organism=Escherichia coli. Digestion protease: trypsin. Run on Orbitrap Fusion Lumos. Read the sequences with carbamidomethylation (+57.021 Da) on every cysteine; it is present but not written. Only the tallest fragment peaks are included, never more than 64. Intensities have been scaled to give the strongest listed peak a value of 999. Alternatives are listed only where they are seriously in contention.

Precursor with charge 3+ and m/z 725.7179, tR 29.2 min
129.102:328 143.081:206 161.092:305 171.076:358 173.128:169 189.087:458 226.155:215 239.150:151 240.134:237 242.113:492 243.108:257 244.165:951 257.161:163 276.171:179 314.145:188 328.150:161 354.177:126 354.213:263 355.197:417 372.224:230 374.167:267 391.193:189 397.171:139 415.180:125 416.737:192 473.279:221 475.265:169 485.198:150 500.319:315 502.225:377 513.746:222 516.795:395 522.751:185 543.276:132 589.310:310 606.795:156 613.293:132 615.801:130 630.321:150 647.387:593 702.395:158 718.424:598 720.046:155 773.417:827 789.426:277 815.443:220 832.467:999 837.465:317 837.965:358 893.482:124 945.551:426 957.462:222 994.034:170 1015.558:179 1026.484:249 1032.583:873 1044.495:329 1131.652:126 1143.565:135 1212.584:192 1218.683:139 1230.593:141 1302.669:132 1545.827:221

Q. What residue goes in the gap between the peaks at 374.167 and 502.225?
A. The gap is 128.058, which matches glutamine (Q), residue mass 128.059.

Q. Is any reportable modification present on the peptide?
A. No modification to report.

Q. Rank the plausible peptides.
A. STANQKPTESVSLNAFKQPK
How sure: 99%

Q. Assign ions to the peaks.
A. {"y7": 832.47, "y2": 244.17, "y9": 1032.58, "y14(2+)": 773.42, "y6": 718.42, "y5": 647.39, "b3-H2O": 242.11, "b2": 189.09, "y8": 945.55, "y3-NH3": 355.20, "y9(2+)": 516.80, "b5": 502.23, "y15(2+) isotope": 837.97, "b2-H2O": 171.08, "b10": 1044.50, "y1-H2O": 129.10, "y15(2+)": 837.47, "y4": 500.32, "a2": 161.09, "b4": 374.17, "y3-H2O": 354.21, "int NQ": 243.11, "b10-H2O": 1026.48, "y3": 372.22, "b10-H2O(2+)": 513.75, "b9": 957.46, "y14": 1545.83, "y8(2+)": 473.28, "y7-NH3": 815.44, "y2-H2O": 226.16, "y7(2+)": 416.74, "b12-H2O": 1212.58, "int ANQ": 314.15, "b10(2+)": 522.75, "int FK": 276.17, "y9-NH3": 1015.56, "y18(2+)": 994.03, "int AFKQ": 475.27, "int QK": 257.16, "int PTE": 328.15, "b12-H2O(2+)": 606.80, "precursor-NH3(3+)": 720.05, "b6": 630.32, "b5-NH3": 485.20, "b12": 1230.59, "y11": 1218.68, "b11": 1143.57, "b6-NH3": 613.29, "b12(2+)": 615.80, "y10": 1131.65, "int PTES": 415.18}

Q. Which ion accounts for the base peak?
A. mz=832.467; ion=y7; description=the last 7 residues (NAFKQPK), charge 1+